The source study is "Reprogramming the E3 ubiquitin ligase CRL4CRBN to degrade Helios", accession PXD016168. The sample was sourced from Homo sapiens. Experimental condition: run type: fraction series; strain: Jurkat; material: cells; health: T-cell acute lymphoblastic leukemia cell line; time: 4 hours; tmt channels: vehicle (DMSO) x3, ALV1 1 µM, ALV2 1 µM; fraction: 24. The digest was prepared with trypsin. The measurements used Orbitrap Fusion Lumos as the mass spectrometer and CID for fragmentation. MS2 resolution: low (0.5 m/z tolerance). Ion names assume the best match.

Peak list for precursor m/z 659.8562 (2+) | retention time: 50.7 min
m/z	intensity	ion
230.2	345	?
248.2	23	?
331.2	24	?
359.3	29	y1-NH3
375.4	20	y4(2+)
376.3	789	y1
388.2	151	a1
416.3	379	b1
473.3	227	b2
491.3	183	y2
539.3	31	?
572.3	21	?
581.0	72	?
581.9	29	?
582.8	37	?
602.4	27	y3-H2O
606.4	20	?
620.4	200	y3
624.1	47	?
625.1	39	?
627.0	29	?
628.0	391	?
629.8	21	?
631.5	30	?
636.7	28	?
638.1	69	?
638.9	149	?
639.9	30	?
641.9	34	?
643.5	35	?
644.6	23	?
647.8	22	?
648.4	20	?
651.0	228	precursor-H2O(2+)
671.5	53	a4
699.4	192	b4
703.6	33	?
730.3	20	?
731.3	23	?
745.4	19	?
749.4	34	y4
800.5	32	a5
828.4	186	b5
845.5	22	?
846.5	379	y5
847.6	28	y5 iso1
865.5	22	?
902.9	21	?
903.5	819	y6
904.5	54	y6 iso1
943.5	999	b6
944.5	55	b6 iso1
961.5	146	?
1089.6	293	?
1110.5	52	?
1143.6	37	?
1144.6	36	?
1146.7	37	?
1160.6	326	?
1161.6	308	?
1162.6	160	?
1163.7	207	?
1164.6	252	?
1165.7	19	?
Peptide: (+229.16)-WGPEEDK(+229.16) - confident
Mass error: +0.6 ppm | Share of listed intensity explained: 58% | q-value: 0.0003